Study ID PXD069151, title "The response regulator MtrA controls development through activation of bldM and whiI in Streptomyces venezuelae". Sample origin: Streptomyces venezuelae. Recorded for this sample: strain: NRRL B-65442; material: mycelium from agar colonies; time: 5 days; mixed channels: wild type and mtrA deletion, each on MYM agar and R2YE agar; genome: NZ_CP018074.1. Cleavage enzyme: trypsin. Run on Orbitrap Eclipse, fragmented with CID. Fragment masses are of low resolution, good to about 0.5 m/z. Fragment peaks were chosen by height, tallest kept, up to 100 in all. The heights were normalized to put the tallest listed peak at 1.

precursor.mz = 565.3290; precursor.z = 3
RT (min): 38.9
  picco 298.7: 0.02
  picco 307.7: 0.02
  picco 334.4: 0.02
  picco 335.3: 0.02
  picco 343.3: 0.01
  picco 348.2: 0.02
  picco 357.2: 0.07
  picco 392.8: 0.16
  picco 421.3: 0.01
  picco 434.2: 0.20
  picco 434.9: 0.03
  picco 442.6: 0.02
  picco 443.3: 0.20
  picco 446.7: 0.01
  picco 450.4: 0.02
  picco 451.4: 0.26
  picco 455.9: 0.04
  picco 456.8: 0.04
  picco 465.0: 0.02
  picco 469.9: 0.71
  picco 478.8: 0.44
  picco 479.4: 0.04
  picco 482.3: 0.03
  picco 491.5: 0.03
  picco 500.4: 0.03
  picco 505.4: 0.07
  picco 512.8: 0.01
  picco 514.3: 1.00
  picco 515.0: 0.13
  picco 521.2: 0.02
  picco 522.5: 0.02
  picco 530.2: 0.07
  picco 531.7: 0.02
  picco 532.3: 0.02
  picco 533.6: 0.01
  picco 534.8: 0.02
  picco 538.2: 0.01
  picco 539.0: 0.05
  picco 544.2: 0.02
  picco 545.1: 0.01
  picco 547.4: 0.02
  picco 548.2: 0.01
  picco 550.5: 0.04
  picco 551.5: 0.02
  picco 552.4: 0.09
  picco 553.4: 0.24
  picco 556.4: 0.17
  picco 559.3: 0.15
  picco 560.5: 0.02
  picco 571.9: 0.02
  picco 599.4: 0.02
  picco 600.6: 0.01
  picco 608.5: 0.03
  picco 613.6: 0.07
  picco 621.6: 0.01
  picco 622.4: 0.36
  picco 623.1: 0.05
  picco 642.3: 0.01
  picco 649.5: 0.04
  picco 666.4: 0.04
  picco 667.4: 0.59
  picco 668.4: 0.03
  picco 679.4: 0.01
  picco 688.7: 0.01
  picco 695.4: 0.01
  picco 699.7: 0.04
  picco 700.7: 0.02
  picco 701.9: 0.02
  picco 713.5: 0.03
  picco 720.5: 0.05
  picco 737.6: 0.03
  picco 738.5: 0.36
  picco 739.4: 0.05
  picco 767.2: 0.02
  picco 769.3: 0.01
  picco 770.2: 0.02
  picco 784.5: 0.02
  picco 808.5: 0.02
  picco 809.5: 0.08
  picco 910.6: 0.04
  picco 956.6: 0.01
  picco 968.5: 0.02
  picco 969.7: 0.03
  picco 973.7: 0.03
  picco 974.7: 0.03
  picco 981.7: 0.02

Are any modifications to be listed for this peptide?
Yes, a TMTpro tag on the N-terminus and a TMTpro tag on K11.

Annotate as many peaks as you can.
451.4,y1
552.4,y2
667.4,y3
738.5,y4
809.5,y5
910.6,y6
455.9,y6++
981.7,y7
491.5,y7++
713.5,b4
357.2,b4++
392.8,b5++
443.3,b6++
478.8,b7++
514.3,b8++
571.9,b9++
622.4,b10++
649.5,y3-H2O
720.5,y4-H2O
469.9,b7-H2O++
559.3,precursor-H2O+++
668.4,y3 M+1
739.4,y4 M+1

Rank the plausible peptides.
[TMTpro]-AHTVATAADTK[TMTpro] (confidence 99%)

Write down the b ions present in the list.
b4, b5, b6, b7, b8, b9 and b10.

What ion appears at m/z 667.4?
m/z 667.4 is y3: the last 3 residues (DTK), charge 1+.

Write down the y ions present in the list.
y1, y2, y3, y4, y5, y6 and y7.

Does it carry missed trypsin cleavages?
Count: 0.